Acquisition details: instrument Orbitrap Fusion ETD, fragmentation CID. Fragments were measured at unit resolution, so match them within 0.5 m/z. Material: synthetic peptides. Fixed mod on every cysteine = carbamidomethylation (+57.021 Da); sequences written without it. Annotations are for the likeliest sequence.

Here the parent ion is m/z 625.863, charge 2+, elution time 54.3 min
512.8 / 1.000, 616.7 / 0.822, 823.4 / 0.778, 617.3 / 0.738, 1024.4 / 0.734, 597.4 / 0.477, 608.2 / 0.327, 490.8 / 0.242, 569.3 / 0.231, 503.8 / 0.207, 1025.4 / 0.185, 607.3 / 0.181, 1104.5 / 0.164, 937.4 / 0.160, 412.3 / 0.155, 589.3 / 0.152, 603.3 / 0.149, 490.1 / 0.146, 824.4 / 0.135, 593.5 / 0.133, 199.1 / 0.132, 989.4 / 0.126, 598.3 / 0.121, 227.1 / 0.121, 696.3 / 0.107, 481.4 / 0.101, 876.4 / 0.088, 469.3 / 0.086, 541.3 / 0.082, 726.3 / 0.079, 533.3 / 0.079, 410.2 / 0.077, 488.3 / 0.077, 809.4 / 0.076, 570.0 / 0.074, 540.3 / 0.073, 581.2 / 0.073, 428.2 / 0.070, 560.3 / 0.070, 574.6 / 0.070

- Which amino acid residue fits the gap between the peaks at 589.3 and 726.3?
  The match is histidine (H): gap 137.0, residue mass 137.1.

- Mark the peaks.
  a2 (199.1) | b2 (227.1) | b4-H2O (410.2) | y7++ (412.3) | b4 (428.2) | y8++ (469.3) | y4 (488.3) | y9-H2O++ (503.8) | y9++ (512.8) | y10-H2O++ (560.3) | y10++ (569.3) | y5 (589.3) | parent-H2O++ (616.7) | y6 (726.3) | y7 (823.4) | y7 isotope (824.4) | b8 (876.4) | y8 (937.4) | b9 (989.4) | y9 (1024.4) | y9 isotope (1025.4) | b10 (1104.5)

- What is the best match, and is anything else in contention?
  1) LLSNPHTLLDK, 0.90

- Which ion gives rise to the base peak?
  m/z 512.8 = y9++; the last 9 residues (SNPHTLLDK), charge 2+.

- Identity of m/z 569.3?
  The ion y10++ gives the peak at m/z 569.3; it corresponds to the last 10 residues (LSNPHTLLDK), charge 2+.

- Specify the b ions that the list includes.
  b2, b4, b8, b9 and b10.

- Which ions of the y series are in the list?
  y4, y5, y6, y7, y8, y9 and y10.